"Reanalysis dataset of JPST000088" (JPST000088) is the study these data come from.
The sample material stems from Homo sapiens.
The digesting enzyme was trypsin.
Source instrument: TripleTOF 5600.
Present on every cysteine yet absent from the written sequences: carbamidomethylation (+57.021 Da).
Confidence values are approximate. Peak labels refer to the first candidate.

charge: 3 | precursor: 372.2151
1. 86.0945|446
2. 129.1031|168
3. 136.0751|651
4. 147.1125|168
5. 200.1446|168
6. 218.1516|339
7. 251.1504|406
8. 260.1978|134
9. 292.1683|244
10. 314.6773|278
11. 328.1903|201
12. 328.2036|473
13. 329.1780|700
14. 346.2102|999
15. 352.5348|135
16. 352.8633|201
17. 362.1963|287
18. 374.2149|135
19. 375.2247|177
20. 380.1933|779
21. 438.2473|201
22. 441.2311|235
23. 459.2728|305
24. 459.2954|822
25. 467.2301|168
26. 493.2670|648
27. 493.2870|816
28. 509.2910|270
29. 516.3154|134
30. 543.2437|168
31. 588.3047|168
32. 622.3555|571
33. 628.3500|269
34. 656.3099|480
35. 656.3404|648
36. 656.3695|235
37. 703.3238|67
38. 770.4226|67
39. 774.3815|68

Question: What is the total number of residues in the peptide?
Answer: Length: 9 residues.

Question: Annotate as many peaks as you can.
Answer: 147.1125: y1; 218.1516: y2; 346.2102: y3; 459.2954: y4; 622.3555: y5; 251.1504: b2; 380.1933: b3; 656.3404: b5; 129.1031: y1-H2O; 329.1780: y3-NH3; 628.3500: a5; 86.0945: Imm-L/I; 136.0751: Imm-Y

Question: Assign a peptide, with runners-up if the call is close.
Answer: LHEIYIQAK
Match confidence: firm, 99%
Next best: none in contention

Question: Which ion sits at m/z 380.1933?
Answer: m/z 380.1933 is due to b3, that is, the first 3 residues (LHE), charge 1+.

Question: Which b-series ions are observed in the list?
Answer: b2, b3 and b5.